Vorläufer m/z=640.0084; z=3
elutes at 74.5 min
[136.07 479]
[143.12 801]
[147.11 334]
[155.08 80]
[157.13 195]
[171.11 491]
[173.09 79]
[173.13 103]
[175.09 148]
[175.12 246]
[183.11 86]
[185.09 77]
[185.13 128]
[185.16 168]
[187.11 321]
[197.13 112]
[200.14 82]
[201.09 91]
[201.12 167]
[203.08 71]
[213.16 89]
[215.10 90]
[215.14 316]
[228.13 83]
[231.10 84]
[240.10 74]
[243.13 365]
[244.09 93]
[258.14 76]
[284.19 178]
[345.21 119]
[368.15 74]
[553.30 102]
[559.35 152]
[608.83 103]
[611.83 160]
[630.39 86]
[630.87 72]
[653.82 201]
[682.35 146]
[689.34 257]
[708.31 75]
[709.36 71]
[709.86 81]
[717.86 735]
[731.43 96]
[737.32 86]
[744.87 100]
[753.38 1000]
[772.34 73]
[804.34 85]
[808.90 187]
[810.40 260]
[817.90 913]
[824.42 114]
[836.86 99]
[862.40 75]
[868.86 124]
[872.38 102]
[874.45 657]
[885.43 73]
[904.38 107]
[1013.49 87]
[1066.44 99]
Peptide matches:
1. GILEAPDRLEAAESYRK	near certain, 99%
PTMs: none; Calculated mass: 1916.9956 Da; Intensity explained: 59%; Bond coverage: 9 of 16; Protein: Uridine 5'-monophosphate synthase (UMPS, A0A671V2M7); Observed mass: 1917.003 Da; Order taken from the database: G1-I2, E4-A5, P6-D7, R8-E10, S14-R16
Fragment annotation:
Imm-Y 136.07
a2 143.12
y1 147.11
b2 171.11
EA-CO internal 173.09
EA internal 201.09
LE-CO internal 215.14
LE internal 243.13
b3 284.19
y4 553.30
y10++ 611.83
y5 682.35
y12-NH3++ 709.36
y12-NH3++ iso1 709.86
y12++ 717.86
y13-NH3++ 744.87
y6 753.38
y14-H2O++ 808.90
y14++ 817.90
y7 824.42
y15++ 874.45

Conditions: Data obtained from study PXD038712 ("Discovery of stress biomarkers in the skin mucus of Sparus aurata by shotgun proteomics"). In terms of species, the sample is from Sparus aurata. Sample details: material: skin mucus; treatment: hypoxia. Protein cleavage by trypsin. The instrument used was Q Exactive.